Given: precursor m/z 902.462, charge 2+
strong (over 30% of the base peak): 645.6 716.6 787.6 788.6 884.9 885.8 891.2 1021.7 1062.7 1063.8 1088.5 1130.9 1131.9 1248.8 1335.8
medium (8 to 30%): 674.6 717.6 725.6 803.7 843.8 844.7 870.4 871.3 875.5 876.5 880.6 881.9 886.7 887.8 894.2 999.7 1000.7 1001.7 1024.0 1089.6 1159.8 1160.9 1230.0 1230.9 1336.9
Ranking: {"DGIM(ox)AAVETIAAN(deam)GNIVK": 0.55, "DGIM(ox)AAVETIAANGN(deam)IVK": 0.20}
Ions assigned for the first candidate:
645.6 y6
674.6 b7
716.6 y7
717.6 y7 13C
787.6 y8
788.6 y8 13C
999.7 b10-18
1001.7 y10
1130.9 y11
1159.8 b12
1160.9 b12 13C
1230.0 y12
1230.9 y12 13C

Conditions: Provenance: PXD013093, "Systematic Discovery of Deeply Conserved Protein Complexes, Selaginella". Origin (species): Selaginella moellendorffii. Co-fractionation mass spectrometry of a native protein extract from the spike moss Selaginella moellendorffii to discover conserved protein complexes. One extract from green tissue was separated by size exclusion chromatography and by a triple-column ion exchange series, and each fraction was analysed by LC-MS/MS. Recorded for this sample: run type: fraction series; material: green tissue; extract: native protein extract, size exclusion chromatography; fraction: SEC fraction 05. The protein sample was treated with trypsin for digestion. Instrument of acquisition: Orbitrap Fusion Lumos. The fragment scans are low resolution (about ±0.5 m/z).